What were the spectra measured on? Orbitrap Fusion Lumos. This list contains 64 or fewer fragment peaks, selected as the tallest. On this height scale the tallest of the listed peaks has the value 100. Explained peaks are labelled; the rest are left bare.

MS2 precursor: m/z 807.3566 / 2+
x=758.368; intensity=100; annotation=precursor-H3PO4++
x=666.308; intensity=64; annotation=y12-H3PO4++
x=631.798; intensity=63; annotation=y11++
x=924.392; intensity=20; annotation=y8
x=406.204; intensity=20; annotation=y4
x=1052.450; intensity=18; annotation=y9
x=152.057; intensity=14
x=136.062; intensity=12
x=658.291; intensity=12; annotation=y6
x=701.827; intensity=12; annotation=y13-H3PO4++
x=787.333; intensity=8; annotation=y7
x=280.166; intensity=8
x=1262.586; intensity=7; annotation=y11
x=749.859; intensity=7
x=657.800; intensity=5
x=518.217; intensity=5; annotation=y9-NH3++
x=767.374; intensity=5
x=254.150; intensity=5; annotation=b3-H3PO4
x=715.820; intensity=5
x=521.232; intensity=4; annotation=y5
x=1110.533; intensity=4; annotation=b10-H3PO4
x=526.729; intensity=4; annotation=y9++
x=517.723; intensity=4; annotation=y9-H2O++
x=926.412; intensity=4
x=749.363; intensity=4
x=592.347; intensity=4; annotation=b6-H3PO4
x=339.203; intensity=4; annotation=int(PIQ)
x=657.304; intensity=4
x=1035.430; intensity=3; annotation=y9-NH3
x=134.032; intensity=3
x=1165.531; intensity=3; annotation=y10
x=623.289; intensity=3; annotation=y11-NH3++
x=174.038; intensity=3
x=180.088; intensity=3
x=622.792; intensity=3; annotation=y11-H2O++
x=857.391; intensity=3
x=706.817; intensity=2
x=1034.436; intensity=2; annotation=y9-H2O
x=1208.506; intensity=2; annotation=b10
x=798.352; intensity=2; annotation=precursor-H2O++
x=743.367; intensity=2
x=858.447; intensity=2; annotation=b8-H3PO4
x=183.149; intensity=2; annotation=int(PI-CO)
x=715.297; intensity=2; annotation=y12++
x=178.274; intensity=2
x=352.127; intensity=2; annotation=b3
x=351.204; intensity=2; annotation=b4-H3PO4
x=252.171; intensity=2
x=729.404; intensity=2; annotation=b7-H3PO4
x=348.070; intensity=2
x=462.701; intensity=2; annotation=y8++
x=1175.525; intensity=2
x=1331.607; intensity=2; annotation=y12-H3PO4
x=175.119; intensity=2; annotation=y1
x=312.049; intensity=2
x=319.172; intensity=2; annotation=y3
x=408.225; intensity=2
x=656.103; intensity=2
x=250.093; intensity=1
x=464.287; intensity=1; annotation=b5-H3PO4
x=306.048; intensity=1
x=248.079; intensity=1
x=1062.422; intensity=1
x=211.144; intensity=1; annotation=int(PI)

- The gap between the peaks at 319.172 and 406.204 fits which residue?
  The residue mass of serine (S) is 87.032, which matches the gap of 87.032.

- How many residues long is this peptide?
  Peptide length = 14 residues.

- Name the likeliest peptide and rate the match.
  IAS[Phospho]PIQHEHDSGSR
Assignment confidence: confident
Alternative assignments: none

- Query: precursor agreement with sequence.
  Using the theoretical m/z of 807.3570, one obtains an error of -0.5 ppm.

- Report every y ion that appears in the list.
  y1, y3, y4, y5, y6, y7, y8, y9, y10, y11 and y12.

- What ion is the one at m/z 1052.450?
  Peak at m/z 1052.450, assigned y9: the last 9 residues (QHEHDSGSR), charge 1+.